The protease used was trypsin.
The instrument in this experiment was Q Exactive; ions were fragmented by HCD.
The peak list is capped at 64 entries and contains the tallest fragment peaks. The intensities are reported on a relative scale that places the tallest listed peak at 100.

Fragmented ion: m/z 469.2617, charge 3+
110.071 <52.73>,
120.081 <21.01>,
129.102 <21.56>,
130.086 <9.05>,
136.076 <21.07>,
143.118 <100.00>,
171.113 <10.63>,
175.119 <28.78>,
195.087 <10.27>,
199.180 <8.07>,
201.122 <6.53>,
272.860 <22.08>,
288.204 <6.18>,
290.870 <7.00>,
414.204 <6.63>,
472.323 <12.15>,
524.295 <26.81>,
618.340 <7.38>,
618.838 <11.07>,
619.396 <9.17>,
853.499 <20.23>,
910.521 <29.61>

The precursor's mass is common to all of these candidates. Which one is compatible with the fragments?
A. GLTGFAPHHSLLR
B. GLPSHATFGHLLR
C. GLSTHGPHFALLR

It's C: GLSTHGPHFALLR. Looking at matched b and y ions, we get 4 for A, 4 for B and 9 for C.

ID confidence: 99%
Explained peaks: 110.07 (Imm-H), 120.08 (Imm-F), 143.12 (a2), 171.11 (b2), 175.12 (y1), 195.09 (HG internal), 201.12 (LS internal), 288.20 (y2), 472.32 (y4), 524.30 (y9++), 618.34 (y11++), 618.84 (y11++ isotope), 619.40 (y5), 853.50 (y7), 910.52 (y8)